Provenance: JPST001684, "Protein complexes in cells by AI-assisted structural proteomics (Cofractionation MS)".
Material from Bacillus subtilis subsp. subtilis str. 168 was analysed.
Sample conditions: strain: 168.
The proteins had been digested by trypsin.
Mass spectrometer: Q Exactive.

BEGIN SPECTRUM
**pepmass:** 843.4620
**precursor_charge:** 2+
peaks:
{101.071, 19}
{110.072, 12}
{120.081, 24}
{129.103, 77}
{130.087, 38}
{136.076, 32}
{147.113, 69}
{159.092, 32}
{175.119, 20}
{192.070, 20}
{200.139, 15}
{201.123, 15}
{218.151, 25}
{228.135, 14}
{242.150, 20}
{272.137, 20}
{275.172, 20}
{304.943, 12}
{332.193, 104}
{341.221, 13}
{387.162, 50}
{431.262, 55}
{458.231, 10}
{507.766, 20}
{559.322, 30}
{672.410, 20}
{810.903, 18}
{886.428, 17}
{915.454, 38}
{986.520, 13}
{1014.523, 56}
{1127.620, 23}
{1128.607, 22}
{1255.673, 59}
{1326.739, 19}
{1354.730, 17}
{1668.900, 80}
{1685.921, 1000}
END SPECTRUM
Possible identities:
#1 RDDLSSLQVLQVGGAK (99%)
Modifications: none; Monoisotopic mass: 1684.9108 Da; Precursor error: -0.8 ppm; Explained intensity: 84%; From protein: 2,3-dihydroxybenzoate-AMP ligase (dhbE, P40871); Residues: 294-309; Stretches of unproven order: R1-D2, L4-Q8
Interpreted peaks: imm Q = 101.071 | y1-18 = 129.103 | y1-17 = 130.087 | y1 = 147.113 | y2-18 = 200.139 | y2-17 = 201.123 | y2 = 218.151 | b2 = 272.137 | y3 = 275.172 | y4 = 332.193 | LQV internal = 341.221 | b3 = 387.162 | y5 = 431.262 | b8^2+ = 458.231 | b9^2+ = 507.766 | y6 = 559.322 | y7 = 672.410 | b8 = 915.454 | b9 = 1014.523 | b10 = 1127.620 | b11 = 1255.673 | a12 = 1326.739 | b12 = 1354.730 | prec = 1685.921